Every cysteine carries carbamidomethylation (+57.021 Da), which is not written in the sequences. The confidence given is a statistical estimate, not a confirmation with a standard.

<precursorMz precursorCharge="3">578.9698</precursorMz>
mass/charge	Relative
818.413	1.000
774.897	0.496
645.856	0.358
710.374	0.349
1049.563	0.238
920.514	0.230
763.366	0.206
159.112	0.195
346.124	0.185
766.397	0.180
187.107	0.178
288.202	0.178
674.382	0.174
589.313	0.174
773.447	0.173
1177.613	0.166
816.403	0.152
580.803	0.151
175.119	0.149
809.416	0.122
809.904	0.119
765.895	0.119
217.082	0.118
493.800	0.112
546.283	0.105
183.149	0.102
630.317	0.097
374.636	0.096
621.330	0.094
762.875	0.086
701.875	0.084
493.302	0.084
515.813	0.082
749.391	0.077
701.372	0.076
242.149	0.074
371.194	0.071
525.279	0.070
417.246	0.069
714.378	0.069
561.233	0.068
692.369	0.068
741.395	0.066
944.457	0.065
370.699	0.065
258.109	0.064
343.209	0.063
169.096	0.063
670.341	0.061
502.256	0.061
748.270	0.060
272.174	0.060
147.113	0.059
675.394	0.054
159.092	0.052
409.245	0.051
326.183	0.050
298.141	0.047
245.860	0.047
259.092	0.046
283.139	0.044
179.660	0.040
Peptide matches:
1. VSEELQEFVKEELR	very high, 99%
Monoisotopic mass: 1733.8836 Da; Bonds covered: 13 of 13; Order taken from the database: none
Assigned peaks: 159.112 (a2), 169.096 (b2-H2O), 175.119 (y1), 187.107 (b2), 217.082 (internal SE), 242.149 (internal LQ), 258.109 (internal QE), 259.092 (internal EE), 288.202 (y2), 298.141 (b3-H2O), 346.124 (internal SEE), 371.194 (internal ELQ), 417.246 (y3), 525.279 (y8++), 546.283 (y4), 580.803 (y9-NH3++), 589.313 (y9++), 645.856 (y10++), 674.382 (y5), 701.372 (y11-H2O++), 701.875 (y11-H2O++ 13C), 710.374 (y11++), 765.895 (y12-H2O++), 766.397 (y12-H2O++ 13C), 773.447 (y6), 774.897 (y12++), 809.416 (y13-H2O++), 809.904 (y13-NH3++), 818.413 (y13++), 920.514 (y7), 1049.563 (y8), 1177.613 (y9)

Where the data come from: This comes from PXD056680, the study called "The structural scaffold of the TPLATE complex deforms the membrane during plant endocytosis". Sample organism: Arabidopsis thaliana. The proteins underwent trypsin digestion.